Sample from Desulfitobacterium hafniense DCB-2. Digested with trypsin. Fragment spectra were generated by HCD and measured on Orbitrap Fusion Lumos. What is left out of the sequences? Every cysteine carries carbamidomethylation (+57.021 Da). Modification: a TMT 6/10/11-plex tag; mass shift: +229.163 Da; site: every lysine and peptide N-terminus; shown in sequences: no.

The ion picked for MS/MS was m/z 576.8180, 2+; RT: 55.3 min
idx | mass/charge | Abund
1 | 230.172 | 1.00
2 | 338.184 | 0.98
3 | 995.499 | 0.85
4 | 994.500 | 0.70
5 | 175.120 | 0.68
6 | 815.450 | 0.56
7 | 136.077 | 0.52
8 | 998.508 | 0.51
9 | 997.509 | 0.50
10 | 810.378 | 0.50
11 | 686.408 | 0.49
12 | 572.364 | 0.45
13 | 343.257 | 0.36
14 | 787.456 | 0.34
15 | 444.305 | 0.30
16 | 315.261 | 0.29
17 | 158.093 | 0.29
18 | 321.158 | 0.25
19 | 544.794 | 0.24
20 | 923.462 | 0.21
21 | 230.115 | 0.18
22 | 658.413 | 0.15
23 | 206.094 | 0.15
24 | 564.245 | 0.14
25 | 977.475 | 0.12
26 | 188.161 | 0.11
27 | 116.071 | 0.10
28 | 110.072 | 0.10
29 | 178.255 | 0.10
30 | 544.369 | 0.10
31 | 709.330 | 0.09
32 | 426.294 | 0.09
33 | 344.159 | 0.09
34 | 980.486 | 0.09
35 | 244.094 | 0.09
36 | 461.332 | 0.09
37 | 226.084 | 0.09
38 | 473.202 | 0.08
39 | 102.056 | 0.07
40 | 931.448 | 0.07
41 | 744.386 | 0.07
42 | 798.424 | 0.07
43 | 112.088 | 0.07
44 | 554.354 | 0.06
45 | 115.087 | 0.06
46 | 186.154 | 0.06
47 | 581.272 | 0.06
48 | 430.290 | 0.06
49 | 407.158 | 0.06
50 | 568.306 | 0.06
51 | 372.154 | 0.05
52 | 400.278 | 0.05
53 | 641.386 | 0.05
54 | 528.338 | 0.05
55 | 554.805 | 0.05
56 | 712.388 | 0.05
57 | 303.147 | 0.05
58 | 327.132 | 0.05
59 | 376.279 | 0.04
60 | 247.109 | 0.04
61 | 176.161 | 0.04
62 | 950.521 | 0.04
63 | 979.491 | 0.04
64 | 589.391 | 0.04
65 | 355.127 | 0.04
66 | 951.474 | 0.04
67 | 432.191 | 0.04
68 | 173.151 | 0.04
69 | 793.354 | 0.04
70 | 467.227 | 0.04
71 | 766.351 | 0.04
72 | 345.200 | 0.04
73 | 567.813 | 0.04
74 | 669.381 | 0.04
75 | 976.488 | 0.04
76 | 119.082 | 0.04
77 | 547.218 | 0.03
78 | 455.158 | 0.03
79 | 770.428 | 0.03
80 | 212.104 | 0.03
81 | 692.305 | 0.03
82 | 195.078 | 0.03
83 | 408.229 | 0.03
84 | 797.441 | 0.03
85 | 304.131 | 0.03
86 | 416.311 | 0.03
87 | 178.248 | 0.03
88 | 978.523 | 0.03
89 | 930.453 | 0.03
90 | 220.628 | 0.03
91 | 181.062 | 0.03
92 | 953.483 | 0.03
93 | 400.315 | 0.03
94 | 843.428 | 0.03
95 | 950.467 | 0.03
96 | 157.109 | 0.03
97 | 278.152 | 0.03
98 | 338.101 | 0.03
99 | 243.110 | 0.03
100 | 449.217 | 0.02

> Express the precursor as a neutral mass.
1151.621 Da, calculated as (m/z − 1.00728) × 2.

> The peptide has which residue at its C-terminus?
The residue is arginine (R).

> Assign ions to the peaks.
m/z 175.120: y1
m/z 338.184: y2
m/z 467.227: y3
m/z 581.272: y4
m/z 709.330: y5
m/z 810.378: y6
m/z 343.257: b1
m/z 444.305: b2
m/z 572.364: b3
m/z 686.408: b4
m/z 815.450: b5
m/z 978.523: b6
m/z 157.109: y1-H2O
m/z 158.093: y1-NH3
m/z 321.158: y2-NH3
m/z 449.217: y3-H2O
m/z 564.245: y4-NH3
m/z 692.305: y5-NH3
m/z 793.354: y6-NH3
m/z 426.294: b2-H2O
m/z 554.354: b3-H2O
m/z 669.381: b4-NH3
m/z 797.441: b5-H2O
m/z 798.424: b5-NH3
m/z 315.261: a1
m/z 416.311: a2
m/z 544.369: a3
m/z 658.413: a4
m/z 787.456: a5
m/z 950.521: a6
m/z 567.813: prec-H2O^2
m/z 568.306: prec-NH3^2
m/z 212.104: internal TQ-H2O
m/z 226.084: internal NE-H2O
m/z 230.115: internal TQ
m/z 243.110: internal QN
m/z 244.094: internal NE
m/z 344.159: internal TQN
m/z 372.154: internal QNE
m/z 407.158: internal NEY
m/z 473.202: internal TQNE
m/z 102.056: E immonium
m/z 112.088: R-NH3 immonium
m/z 136.077: Y immonium
m/z 230.172: tag ion

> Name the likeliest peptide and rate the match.
ITQNEYR
Estimated probability: 99%

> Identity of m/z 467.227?
The m/z 467.227 peak is y3, meaning the last 3 residues (EYR), charge 1+.

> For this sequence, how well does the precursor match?
Referenced to the computed m/z of 576.8142, the error is +6.6 ppm.

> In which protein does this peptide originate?
UvrABC system protein A (Dhaf_2265, B8FST5), residues 79 to 85.

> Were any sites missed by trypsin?
None were missed.